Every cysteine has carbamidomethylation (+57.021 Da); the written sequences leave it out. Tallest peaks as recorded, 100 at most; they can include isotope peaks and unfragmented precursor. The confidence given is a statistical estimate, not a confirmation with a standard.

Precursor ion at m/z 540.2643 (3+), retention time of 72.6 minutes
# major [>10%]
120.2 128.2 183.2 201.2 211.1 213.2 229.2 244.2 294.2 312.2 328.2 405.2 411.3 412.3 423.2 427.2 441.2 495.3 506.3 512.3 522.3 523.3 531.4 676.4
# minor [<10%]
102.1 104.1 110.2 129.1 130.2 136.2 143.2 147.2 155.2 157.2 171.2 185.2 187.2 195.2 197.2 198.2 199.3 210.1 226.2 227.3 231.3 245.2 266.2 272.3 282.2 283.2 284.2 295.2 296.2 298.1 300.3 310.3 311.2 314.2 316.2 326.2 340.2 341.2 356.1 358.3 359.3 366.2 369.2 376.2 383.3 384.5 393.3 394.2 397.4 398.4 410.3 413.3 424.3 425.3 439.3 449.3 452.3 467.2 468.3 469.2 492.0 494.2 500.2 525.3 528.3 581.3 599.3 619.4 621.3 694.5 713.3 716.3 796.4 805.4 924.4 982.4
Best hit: MPEGLAGGTEGIFDPK - 0.99
Monoisotopic mass: 1617.7709 Da | Backbone bonds with an ion: 11 of 15 | Neutral mass: 1617.771 Da | Residues the ladder does not order: M1-P2, G4-L5, F13-D14
Identified fragments:
120.2 → imm. F
147.2 → y1
201.2 → a2
211.1 → b2-H2O
226.2 → y2-H2O
229.2 → b2
244.2 → y2
340.2 → b3-H2O
358.3 → b3
506.3 → y4
528.3 → b5
581.3 → b6-H2O
599.3 → b6
619.4 → y5
676.4 → y6
713.3 → b8
796.4 → b9-H2O
805.4 → y7

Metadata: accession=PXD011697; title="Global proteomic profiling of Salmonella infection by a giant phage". Recorded for this sample: organism: Salmonella enterica serovar Typhimurium; material: cells; medium: M9CA medium with glucose. Protease used: trypsin. Source instrument: Orbitrap Fusion Lumos. MS2 resolution: low (0.5 m/z tolerance).